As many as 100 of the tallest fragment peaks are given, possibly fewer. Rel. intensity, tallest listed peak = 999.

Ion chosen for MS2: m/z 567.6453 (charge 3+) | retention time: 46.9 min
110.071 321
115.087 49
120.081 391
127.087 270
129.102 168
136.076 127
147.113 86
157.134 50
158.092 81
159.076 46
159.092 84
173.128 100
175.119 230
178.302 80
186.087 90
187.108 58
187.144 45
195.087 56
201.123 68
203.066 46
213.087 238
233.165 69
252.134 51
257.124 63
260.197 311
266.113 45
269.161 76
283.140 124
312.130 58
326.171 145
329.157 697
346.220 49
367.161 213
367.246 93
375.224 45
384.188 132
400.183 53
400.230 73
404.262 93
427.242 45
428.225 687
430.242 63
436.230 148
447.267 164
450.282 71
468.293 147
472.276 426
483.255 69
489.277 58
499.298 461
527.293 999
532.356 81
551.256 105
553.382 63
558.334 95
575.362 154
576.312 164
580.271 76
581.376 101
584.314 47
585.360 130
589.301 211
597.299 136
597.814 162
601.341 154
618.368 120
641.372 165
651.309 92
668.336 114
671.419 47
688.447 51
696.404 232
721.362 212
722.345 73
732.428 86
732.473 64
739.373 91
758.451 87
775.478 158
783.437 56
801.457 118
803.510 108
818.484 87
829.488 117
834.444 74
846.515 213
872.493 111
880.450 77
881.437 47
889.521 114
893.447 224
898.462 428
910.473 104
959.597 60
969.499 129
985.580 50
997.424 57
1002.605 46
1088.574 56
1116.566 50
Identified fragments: y1+ +K = 147.113 | y2+ +I = 260.197 | y3+ +D = 375.224 | y4+ +P = 472.276 | y5+ +L = 585.360 | y6+ +F = 732.428 | b3+ +RPI = 367.246 | b4+ +T = 468.293 | b5+ +L = 581.376 | b6+ +D = 696.404 | b7+ +S = 783.437 | b8+ +D = 898.462 | b9+ +A = 969.499 | b10+ +F = 1116.566 | y1-H2O+ = 129.102 | b3-H2O++ = 175.119 | b4-H2O+ = 450.282 | b8-H2O+ = 880.450 | b8-NH3+ = 881.437 | a5+ = 553.382 | a10+ = 1088.574 | int. LPD = 326.171 | F immonium = 120.081
Best match: RPITLDSDAFLPDIK
Estimated confidence: 99%
Chemical formula: C77H125N19O24; Calculated monoisotopic mass: 1699.9145 Da; Bonds covered: 12 of 14; Protein match: Transferrin-like domain-containing protein (O3P69_000894, A0AAW0UVA1); Protein's organism: Scylla paramamosain; Precursor neutral mass: 1699.914 Da; Order not fixed by the main ion series: R1-I3

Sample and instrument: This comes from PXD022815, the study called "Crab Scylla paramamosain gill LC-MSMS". Species of origin: Scylla paramamosain. Proteins were subjected to digestion with trypsin. Instrument and fragmentation method: Orbitrap Fusion Lumos, HCD.